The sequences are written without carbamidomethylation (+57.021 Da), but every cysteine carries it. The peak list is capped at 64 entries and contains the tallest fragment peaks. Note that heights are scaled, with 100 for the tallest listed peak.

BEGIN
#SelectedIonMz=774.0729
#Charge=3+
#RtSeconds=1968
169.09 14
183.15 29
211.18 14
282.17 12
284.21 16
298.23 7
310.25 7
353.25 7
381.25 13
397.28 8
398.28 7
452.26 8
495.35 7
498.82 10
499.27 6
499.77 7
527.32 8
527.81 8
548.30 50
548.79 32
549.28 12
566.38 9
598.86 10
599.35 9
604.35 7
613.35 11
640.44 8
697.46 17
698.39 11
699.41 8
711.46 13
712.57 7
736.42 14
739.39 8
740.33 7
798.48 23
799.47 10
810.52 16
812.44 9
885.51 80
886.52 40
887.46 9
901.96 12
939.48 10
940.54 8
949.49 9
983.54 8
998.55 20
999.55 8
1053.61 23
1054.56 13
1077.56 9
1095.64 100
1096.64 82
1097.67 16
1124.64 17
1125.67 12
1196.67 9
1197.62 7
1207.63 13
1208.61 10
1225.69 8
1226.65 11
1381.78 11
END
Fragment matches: 169.09 b_2, 282.17 b_3, 284.21 y_2, 353.25 a_4, 381.25 b_4, 397.28 y_3, 452.26 b_5, 495.35 y_4-NH3, 527.32 b_11²⁺, 548.79 y_10²⁺, 566.38 b_6, 598.86 y_11²⁺, 604.35 b_13-H2O²⁺, 613.35 b_13²⁺, 640.44 y_5, 697.46 b_7, 711.46 y_6, 712.57 y_6 M+1, 798.48 y_7, 799.47 y_7 M+1, 810.52 b_8, 812.44 y_16²⁺, 885.51 y_8, 886.52 y_8 M+1, 939.48 b_9, 998.55 y_9, 999.55 y_9 M+1, 1053.61 b_11, 1054.56 b_11 M+1, 1077.56 y_10-H2O, 1095.64 y_10, 1096.64 y_10 M+1, 1124.64 b_12, 1125.67 b_12 M+1, 1196.67 y_11, 1197.62 y_11 M+1, 1207.63 b_13-H2O, 1208.61 b_13-H2O M+1, 1225.69 b_13, 1381.78 y_14
ID: APLVANMIEGGATPISSAQDLHK (prob. 0.98)
Modifications: none
Calculated mass: 2319.1893 Da
Backbone bonds with an ion: 18 of 22
Protein: Methylisocitrate lyase (Nmar_0256, A9A324)
Protein's organism: Nitrosopumilus maritimus
Observed mass: 2319.197 Da

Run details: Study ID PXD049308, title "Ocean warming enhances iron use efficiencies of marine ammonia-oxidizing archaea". The specimen is from Nitrosopumilus maritimus SCM1. Mid-exponential cells; proteins extracted by modified bead-beating method, trypsin digested; LC-MS/MS on Dionex nanoLC coupled to Thermo Orbitrap Fusion. The sample: strain: SCM1; material: whole cells; medium: trace metal clean medium with 1 mM ammonia. Digestion protease: trypsin. What were the spectra measured on? Orbitrap Fusion. Fragment tolerance: 0.5 m/z.